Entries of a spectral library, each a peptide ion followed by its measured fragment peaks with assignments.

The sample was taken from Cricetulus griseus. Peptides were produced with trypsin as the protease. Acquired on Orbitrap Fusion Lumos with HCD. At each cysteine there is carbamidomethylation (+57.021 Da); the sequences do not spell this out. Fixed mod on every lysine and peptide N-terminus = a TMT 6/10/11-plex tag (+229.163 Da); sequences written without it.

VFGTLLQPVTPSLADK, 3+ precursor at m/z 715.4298
peak_mz: 169.13 abundance: 25 annotation: int PV-28
peak_mz: 178.26 abundance: 42
peak_mz: 185.09 abundance: 7 annotation: int PS
peak_mz: 197.13 abundance: 24 annotation: int PV
peak_mz: 201.12 abundance: 9 annotation: int VT
peak_mz: 230.17 abundance: 56 annotation: whole tag
peak_mz: 242.15 abundance: 7 annotation: int LQ
peak_mz: 248.18 abundance: 9
peak_mz: 280.17 abundance: 8 annotation: int PVT-18
peak_mz: 298.18 abundance: 32 annotation: int PVT
peak_mz: 301.24 abundance: 8 annotation: a(1)
peak_mz: 329.24 abundance: 19 annotation: b(1)
peak_mz: 343.25 abundance: 7
peak_mz: 376.28 abundance: 66 annotation: y(1)
peak_mz: 377.24 abundance: 17
peak_mz: 430.26 abundance: 10 annotation: y(6)(2+)
peak_mz: 476.31 abundance: 11 annotation: b(2)
peak_mz: 489.36 abundance: 11
peak_mz: 490.32 abundance: 24
peak_mz: 491.30 abundance: 27 annotation: y(2)
peak_mz: 533.33 abundance: 14 annotation: b(3)
peak_mz: 562.34 abundance: 46 annotation: y(3)
peak_mz: 603.41 abundance: 19
peak_mz: 606.38 abundance: 9 annotation: a(4)
peak_mz: 616.37 abundance: 16 annotation: b(4)-18
peak_mz: 634.38 abundance: 69 annotation: b(4)
peak_mz: 675.42 abundance: 16 annotation: y(4)
peak_mz: 719.47 abundance: 16 annotation: a(5)
peak_mz: 729.45 abundance: 12 annotation: b(5)-18
peak_mz: 747.46 abundance: 100 annotation: b(5)
peak_mz: 762.46 abundance: 23 annotation: y(5)
peak_mz: 827.56 abundance: 33
peak_mz: 859.51 abundance: 72 annotation: y(6)
peak_mz: 860.54 abundance: 40 annotation: b(6)
peak_mz: 877.57 abundance: 16
peak_mz: 916.53 abundance: 6
peak_mz: 960.55 abundance: 16 annotation: y(7)
peak_mz: 988.60 abundance: 56 annotation: b(7)
peak_mz: 1156.68 abundance: 18 annotation: y(9)
peak_mz: 1272.83 abundance: 6
Match confidence: 0.99